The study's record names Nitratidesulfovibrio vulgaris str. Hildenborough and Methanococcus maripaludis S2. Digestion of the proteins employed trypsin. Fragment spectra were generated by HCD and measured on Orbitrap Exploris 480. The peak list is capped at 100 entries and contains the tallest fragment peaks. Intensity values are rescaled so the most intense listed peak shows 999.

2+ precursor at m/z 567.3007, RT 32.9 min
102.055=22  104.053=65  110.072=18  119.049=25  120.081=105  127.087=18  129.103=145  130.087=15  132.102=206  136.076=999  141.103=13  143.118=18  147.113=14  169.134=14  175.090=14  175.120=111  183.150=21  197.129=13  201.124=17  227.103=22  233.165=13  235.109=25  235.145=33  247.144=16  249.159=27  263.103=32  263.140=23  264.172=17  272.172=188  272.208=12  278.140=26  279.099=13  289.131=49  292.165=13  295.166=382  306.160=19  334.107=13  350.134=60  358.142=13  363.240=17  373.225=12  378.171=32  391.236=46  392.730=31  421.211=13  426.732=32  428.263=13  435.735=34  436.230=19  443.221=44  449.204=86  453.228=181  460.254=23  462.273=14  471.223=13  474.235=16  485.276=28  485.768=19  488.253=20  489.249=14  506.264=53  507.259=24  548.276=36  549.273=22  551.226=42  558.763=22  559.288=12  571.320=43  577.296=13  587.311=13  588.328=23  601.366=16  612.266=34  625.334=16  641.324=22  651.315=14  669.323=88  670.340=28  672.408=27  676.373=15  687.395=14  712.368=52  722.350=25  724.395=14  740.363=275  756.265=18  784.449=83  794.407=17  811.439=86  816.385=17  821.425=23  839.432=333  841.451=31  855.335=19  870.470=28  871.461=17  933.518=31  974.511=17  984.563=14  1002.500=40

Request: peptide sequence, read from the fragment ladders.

Precursor m/z 567.3007 at 2+ works out to 1132.587 Da neutral mass.

For the b series, read from the N-terminus and start from a proton (1.007):
b2 292.165: +291.158 = a gap that fits K + Y (order open)
b3 391.236: +99.071 = V
b4 506.264: +115.028 = D
b5 669.323: +163.059 = Y
b6 740.363: +71.040 = A
b7 839.432: +99.069 = V
b8 1002.500: +163.068 = Y
Between the last b ion and the whole peptide (MH+ - H2O): 113.08 = L/I

That gives [291.158]VDYAVYL; these steps do not settle the rest. L is written for L/I.

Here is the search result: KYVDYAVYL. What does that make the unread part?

KY weighs 291.158, for the gap of 291.158.
Whole peptide: calculated 1132.580 Da, measured 1132.587.

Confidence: 99%
Matched peaks:
m/z 132.102: y1 +L
m/z 295.166: y2 +Y
m/z 292.165: b2 +KY
m/z 391.236: b3 +V
m/z 506.264: b4 +D
m/z 669.323: b5 +Y
m/z 740.363: b6 +A
m/z 839.432: b7 +V
m/z 1002.500: b8 +Y
m/z 373.225: b3-18
m/z 488.253: b4-18
m/z 651.315: b5-18
m/z 722.350: b6-18
m/z 821.425: b7-18
m/z 264.172: a2
m/z 363.240: a3
m/z 712.368: a6
m/z 811.439: a7
m/z 235.109: internal-YA
m/z 235.145: internal-YV-28
m/z 263.140: internal-YV
m/z 279.099: internal-DY
m/z 350.134: internal-DYA
m/z 449.204: internal-VDYA
m/z 136.076: Y immonium